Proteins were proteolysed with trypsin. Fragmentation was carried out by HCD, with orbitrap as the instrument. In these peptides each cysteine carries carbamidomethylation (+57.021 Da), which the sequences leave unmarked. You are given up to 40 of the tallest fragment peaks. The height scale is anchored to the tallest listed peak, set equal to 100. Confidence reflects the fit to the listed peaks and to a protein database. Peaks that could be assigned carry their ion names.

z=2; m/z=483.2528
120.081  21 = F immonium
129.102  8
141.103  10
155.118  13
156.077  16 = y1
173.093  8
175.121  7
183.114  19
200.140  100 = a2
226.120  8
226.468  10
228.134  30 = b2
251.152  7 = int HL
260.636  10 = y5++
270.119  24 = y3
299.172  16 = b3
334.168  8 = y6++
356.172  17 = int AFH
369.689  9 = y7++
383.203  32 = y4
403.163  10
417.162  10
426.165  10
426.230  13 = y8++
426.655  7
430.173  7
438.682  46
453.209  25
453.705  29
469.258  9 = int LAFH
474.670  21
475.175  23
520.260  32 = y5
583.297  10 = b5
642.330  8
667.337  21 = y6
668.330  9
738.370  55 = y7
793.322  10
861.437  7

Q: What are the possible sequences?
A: NLAFHLGGH
Reliability: 0.99

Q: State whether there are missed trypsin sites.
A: No site was missed.

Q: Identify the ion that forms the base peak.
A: The ion at m/z 200.140 is a2, corresponding to the first 2 residues (NL), charge 1+, minus CO.